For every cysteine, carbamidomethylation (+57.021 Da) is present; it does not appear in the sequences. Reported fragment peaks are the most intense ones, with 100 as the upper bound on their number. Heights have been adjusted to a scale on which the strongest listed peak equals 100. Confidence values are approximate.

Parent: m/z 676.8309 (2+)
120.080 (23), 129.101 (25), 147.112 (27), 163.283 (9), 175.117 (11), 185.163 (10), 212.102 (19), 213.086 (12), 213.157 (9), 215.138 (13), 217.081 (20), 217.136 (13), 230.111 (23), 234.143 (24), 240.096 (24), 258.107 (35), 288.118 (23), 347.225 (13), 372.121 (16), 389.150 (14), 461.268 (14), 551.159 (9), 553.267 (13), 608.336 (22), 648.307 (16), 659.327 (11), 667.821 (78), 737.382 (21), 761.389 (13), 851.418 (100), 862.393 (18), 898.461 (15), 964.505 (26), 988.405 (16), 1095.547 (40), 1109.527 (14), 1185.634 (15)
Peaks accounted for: 120.080: imm F; 129.101: y1-H2O; 147.112: y1; 230.111: a2; 234.143: y2; 240.096: b2-H2O; 258.107: b2; 347.225: y3; 372.121: b3-NH3; 389.150: b3; 461.268: y4; 608.336: y5; 667.821: precursor-H2O++; 737.382: y6; 851.418: y7; 964.505: y8; 988.405: b8-H2O; 1095.547: y9
Top hit: QEMINEFNLSK, probability 0.99
Chemical formula: C58H93N15O20S; Calculated mass: 1351.6442 Da; Mass error: +2.2 ppm; Share of listed intensity explained: 67%; Bonds covered: 9 of 10; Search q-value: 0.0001; Protein match: SWI/SNF-related matrix-associated actin-dependent regulator of chromatin subfamily A containing DEAD/H box 1 homolog (smrd-1, G5EDG2); Taxon: Caenorhabditis elegans; Measured neutral mass: 1351.647 Da

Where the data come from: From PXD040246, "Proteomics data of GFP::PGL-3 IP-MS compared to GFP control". Sample organism: Caenorhabditis elegans. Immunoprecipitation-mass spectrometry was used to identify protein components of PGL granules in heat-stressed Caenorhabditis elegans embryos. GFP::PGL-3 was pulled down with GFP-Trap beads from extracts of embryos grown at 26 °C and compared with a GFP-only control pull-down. The sample: material: embryos; treatment: heat stress (26 °C); extract: GFP-Trap immunoprecipitation. The digest was prepared with trypsin. The instrument in this experiment was Orbitrap Exploris 480; ions were fragmented by HCD.